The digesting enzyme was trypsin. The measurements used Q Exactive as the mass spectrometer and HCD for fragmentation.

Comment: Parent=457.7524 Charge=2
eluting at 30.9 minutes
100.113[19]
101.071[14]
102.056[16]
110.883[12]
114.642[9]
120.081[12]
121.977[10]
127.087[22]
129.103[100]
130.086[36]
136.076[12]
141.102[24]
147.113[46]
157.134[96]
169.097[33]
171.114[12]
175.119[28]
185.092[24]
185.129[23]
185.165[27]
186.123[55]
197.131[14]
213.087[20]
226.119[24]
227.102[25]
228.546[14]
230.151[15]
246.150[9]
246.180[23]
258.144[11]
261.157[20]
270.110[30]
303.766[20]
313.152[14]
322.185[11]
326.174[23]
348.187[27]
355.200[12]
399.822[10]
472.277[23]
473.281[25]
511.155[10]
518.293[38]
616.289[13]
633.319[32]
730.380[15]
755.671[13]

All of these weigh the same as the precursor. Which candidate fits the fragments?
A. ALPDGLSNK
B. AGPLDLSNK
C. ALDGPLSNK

Option A. Matches among the b and y ions: 7 for A, 4 for B and 5 for C.

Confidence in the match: very high
Peak labels: 129.103 y1-18, 130.086 y1-17, 147.113 y1, 157.134 a2, 185.129 b2, 258.144 GLS internal, 261.157 y2, 270.110 PDG internal, 326.174 LPD internal, 348.187 y3, 518.293 y5, 616.289 y6-17, 633.319 y6, 730.380 y7